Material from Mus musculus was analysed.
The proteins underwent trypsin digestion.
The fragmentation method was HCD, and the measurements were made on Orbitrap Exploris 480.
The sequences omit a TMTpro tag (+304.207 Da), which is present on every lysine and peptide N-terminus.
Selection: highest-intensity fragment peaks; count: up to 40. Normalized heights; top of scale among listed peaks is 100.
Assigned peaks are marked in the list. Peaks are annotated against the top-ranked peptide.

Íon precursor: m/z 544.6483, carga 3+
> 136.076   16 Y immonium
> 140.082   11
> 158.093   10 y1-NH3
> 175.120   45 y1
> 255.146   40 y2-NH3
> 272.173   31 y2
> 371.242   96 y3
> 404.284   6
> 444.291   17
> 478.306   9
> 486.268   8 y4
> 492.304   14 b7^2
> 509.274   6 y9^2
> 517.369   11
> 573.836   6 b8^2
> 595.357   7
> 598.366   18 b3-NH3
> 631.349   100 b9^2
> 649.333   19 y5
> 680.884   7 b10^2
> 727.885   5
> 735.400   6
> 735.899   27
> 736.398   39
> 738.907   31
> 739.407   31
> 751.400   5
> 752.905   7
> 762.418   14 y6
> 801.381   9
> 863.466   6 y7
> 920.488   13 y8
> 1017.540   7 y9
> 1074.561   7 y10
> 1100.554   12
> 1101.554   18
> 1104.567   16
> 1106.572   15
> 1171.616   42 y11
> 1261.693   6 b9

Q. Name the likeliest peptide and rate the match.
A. RPGPGTLYDVPR
Assignment confidence: 99%

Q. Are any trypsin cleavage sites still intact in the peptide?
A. No site was missed.